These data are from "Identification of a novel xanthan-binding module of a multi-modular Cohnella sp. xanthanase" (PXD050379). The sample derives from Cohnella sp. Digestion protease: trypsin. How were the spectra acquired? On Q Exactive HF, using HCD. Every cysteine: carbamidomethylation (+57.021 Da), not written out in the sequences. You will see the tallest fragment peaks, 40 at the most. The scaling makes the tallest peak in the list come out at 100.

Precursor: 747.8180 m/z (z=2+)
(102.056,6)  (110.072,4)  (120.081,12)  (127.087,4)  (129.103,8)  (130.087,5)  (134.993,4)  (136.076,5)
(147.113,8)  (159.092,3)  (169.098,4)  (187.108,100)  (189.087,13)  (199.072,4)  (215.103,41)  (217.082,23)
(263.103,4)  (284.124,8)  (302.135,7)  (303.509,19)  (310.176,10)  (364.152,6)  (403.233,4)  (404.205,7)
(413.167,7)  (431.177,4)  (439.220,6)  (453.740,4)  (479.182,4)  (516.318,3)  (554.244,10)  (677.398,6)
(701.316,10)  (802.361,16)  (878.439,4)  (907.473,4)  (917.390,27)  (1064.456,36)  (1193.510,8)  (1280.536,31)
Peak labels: y(1) +K 147.11, y(2) +Y 310.18, y(3) +E 439.22, y(4) +D 554.24, y(5) +F 701.32, y(6) +T 802.36, y(7) +D 917.39, y(8) +F 1064.46, y(9) +E 1193.51, y(10) +S 1280.54, b(2) +DV 215.10, b(3) +S 302.14, b(4) +E 431.18, y(1)-18 129.10, y(1)-17 130.09, b(3)-18 284.12, b(4)-18 413.17, a(2) 187.11, int(SE-28) 189.09, int(SE-18) 199.07, int(SE) 217.08, int(FD) 263.10, int(SEF) 364.15, int(SEFD) 479.18, imm E 102.06, imm F 120.08, imm Y 136.08
Proposed peptide: DVSEFDTFDEYK
ID confidence: almost certain
Mods: none; Error: +1.1 ppm; Explained intensity: 86%; Source protein: Trigger factor (tig, A0ABT6TFU6); Location: 257-268